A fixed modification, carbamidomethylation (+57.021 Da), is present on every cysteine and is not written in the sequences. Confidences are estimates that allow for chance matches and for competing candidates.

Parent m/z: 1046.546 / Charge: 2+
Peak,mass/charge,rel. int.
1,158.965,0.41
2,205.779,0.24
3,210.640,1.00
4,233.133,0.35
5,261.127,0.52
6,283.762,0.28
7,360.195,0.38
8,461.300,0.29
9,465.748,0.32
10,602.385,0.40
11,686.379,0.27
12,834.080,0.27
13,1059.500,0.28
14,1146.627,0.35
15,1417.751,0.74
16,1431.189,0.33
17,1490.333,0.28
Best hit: M(ox)LVDSLGDVTITNDGATILK
Match confidence: 0.90
Not ruled out: none
Formula: C89H154N22O33S
Monoisotopic mass: 2091.0769 Da
Share of listed intensity explained: 41%
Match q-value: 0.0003
Labelled peaks: y14 at 1417.751; b2 at 261.127; y6 at 602.385; b3 at 360.195; a2 at 233.133; y11 at 1146.627

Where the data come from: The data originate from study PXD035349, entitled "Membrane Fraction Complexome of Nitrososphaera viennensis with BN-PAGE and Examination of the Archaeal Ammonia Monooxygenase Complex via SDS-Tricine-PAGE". In terms of species, the sample is from Nitrososphaera viennensis EN76. Experimental condition: strain: EN76; material: membrane fraction; medium: freshwater medium with ammonium chloride and pyruvate; setting: continuous bioreactor culture; extract: n-dodecyl-beta-D-maltoside solubilised membrane proteins, gel bands. Peptides were produced with trypsin as the protease. These spectra were measured on Q Exactive HF. Note that fragments of known charge are reported as if singly charged.